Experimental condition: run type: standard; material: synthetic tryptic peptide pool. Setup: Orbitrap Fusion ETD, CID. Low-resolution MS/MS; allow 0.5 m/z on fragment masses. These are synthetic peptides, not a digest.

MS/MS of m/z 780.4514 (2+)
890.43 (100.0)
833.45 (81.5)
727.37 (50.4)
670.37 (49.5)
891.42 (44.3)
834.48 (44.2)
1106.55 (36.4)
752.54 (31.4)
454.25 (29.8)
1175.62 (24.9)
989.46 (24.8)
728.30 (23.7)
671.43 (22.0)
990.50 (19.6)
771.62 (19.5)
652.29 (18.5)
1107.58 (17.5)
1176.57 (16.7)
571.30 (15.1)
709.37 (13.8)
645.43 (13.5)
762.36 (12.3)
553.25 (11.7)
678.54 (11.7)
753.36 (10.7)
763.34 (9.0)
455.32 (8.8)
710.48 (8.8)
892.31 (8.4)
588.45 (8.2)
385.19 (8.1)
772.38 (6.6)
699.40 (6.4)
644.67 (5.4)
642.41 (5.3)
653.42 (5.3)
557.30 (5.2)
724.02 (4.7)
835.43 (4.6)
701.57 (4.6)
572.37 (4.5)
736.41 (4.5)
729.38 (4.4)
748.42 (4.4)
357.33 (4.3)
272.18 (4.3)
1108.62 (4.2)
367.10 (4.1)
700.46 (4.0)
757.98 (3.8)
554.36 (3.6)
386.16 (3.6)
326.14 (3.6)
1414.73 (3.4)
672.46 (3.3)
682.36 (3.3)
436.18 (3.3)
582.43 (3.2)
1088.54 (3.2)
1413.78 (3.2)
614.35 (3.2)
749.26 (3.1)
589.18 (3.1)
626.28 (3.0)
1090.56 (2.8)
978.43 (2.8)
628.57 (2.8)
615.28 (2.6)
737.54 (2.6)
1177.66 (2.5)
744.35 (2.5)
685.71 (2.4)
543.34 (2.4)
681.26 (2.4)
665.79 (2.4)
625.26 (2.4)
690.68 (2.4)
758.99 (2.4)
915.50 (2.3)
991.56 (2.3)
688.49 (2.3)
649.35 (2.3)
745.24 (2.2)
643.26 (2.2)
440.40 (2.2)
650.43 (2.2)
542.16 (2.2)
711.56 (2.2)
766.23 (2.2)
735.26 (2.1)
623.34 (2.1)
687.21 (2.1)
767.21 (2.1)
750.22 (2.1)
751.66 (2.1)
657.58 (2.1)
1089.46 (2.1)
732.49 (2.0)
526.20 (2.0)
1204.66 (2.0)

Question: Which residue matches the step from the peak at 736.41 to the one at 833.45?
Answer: A difference of 97.04 is observed; it matches proline (P), residue mass 97.05.

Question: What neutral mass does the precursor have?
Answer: 1558.888 Da, i.e. (m/z − 1.00728) × 2.

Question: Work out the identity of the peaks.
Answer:
* 272.18 = b3
* 385.19 = b4
* 454.25 = y4
* 455.32 = y4 isotope
* 543.34 = a5
* 553.25 = b5-H2O
* 554.36 = b5-H2O isotope
* 571.30 = b5
* 572.37 = b5 isotope
* 582.43 = y5
* 588.45 = y11^2+
* 642.41 = a6
* 652.29 = b6-H2O
* 653.42 = b6-H2O isotope
* 670.37 = b6
* 671.43 = b6 isotope
* 699.40 = a7
* 709.37 = b7-H2O
* 727.37 = b7
* 728.30 = b7 isotope
* 736.41 = y7
* 737.54 = y7 isotope
* 771.62 = p-H2O^2+
* 833.45 = y8
* 834.48 = y8 isotope
* 890.43 = y9
* 891.42 = y9 isotope
* 978.43 = b10
* 989.46 = y10
* 990.50 = y10 isotope
* 1088.54 = b11-H2O
* 1106.55 = b11
* 1107.58 = b11 isotope
* 1175.62 = y11
* 1176.57 = y11 isotope
* 1413.78 = b14
* 1414.73 = b14 isotope

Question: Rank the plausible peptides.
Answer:
  SALIWVGPPGQPPLK (0.99)

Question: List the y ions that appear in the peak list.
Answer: y4, y5, y7, y8, y9, y10 and y11.

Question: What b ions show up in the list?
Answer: b3, b4, b5, b6, b7, b10, b11 and b14.

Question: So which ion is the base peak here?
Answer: The ion y9 gives the peak at m/z 890.43; it corresponds to the last 9 residues (GPPGQPPLK), charge 1+.